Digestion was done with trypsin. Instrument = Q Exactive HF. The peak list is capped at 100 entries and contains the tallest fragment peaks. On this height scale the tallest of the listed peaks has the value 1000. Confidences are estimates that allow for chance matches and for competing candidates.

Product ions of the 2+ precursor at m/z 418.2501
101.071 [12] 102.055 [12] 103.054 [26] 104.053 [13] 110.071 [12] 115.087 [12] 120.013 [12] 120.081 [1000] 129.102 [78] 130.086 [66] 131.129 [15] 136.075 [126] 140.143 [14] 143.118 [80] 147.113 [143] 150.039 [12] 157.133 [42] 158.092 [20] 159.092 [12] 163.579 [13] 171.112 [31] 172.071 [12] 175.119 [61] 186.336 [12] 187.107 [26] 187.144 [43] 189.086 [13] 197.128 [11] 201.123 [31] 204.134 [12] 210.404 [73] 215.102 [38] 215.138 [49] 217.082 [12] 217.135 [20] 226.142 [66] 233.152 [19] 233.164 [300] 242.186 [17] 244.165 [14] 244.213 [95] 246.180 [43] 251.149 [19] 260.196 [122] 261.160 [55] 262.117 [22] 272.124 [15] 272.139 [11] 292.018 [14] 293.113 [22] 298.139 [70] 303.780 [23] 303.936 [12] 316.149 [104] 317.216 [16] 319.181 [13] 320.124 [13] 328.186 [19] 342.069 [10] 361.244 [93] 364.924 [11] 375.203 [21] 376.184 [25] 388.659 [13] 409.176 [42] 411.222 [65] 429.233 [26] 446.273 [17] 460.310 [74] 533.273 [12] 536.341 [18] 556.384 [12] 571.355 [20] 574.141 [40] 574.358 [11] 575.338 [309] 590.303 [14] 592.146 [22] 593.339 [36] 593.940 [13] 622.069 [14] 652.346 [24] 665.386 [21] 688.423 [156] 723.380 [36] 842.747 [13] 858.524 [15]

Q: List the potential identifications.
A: FLDVTLK
Confidence: 99%

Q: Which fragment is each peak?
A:
147.113  y1
260.196  y2
361.244  y3
460.310  y4
575.338  y5
688.423  y6
261.160  b2
376.184  b3
129.102  y1-H2O
130.086  y1-NH3
242.186  y2-H2O
233.164  a2
187.107  int. DV-CO
187.144  int. TL-CO
197.128  int. TL-H2O
201.123  int. VT
215.102  int. DV
215.138  int. TL
298.139  int. DVT-H2O
316.149  int. DVT
328.186  int. LDV
429.233  int. LDVT
120.081  imm F

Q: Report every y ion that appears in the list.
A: y1, y2, y3, y4, y5 and y6.

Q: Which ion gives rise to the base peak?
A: The m/z 120.081 peak is imm F, meaning the immonium ion of phenylalanine.